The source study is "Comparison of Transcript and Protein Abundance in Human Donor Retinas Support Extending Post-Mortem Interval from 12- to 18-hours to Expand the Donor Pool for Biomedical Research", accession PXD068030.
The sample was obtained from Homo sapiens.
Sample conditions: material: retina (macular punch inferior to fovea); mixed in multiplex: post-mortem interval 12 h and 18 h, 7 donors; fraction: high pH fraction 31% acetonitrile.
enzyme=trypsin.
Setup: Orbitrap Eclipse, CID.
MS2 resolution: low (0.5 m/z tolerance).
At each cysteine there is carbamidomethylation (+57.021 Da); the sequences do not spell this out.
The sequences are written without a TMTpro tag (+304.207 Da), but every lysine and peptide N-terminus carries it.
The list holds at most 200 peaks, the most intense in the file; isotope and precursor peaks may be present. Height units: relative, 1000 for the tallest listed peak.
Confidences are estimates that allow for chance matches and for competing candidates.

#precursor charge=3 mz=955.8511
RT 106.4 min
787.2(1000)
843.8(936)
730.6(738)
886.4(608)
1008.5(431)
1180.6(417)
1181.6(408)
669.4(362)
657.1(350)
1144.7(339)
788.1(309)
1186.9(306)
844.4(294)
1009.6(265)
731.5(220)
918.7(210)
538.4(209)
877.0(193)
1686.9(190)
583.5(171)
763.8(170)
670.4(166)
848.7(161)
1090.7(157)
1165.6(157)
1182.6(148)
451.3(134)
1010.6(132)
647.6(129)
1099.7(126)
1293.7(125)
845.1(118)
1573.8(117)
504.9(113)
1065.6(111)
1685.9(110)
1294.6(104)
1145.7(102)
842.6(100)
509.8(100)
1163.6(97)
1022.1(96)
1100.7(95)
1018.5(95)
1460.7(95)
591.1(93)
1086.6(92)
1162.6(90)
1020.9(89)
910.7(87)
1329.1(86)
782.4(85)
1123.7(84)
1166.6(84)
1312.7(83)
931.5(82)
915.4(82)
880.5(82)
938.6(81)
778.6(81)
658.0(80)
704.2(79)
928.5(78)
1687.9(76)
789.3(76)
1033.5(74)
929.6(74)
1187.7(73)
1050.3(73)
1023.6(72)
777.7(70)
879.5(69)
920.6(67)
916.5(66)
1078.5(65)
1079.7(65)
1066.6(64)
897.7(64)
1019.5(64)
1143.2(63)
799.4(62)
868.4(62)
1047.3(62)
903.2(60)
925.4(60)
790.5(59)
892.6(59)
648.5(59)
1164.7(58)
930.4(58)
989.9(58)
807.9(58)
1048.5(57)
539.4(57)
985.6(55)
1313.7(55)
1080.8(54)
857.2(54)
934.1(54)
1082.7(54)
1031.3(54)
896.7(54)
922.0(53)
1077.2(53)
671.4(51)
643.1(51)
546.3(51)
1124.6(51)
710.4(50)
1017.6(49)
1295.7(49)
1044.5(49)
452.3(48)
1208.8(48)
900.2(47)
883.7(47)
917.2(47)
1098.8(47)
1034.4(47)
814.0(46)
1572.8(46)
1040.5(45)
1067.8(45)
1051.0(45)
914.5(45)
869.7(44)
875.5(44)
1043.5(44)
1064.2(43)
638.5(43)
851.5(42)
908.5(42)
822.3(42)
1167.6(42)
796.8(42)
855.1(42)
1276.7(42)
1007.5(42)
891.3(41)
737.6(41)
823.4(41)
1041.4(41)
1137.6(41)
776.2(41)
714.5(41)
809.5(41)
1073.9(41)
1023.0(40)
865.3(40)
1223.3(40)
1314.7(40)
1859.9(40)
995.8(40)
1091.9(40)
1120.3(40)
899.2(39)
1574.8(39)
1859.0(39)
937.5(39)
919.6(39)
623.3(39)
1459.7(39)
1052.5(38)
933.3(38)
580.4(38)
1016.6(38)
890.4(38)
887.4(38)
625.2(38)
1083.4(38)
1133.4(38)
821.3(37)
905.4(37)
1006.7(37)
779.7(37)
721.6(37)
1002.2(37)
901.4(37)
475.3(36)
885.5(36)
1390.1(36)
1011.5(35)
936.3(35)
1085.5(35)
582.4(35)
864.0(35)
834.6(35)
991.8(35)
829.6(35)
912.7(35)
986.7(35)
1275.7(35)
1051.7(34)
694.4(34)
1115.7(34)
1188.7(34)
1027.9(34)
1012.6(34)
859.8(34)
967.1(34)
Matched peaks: 451.3 y1+; 452.3 y1+ isotope; 475.3 b2+; 504.9 y6++; 509.8 b8++; 538.4 y2+; 539.4 y2+ isotope; 546.3 b3+; 591.1 y8++; 647.6 y9++; 657.1 b10++; 669.4 y3+; 670.4 y3+ isotope; 730.6 b11++; 782.4 y4+; 787.2 b12++; 843.8 b13++; 890.4 b6+; 915.4 y13-H2O++; 1008.5 y6+; 1009.6 y6+ isotope; 1018.5 b8+; 1019.5 b8+ isotope; 1065.6 y7+; 1066.6 y7+ isotope; 1162.6 y8-H2O+; 1163.6 y8-NH3+; 1165.6 b9+; 1166.6 b9+ isotope; 1180.6 y8+; 1275.7 y9-H2O+; 1293.7 y9+; 1294.6 y9+ isotope; 1312.7 b10+; 1313.7 b10+ isotope; 1459.7 b11+; 1572.8 b12+; 1685.9 b13+
Ranked matches: {"AVANETGAFFFLIN(+0.98)GPEIMSK": 0.95}
Mods: deamidation on N14 | Chemical formula: C120[13C]14H207N25[15N]4O37S | Calculated monoisotopic mass: 2864.5279 Da | Precursor error: +1.2 ppm | Residues the ladder does not order: A1-V2, N4-T6, G7-A8, P16-E17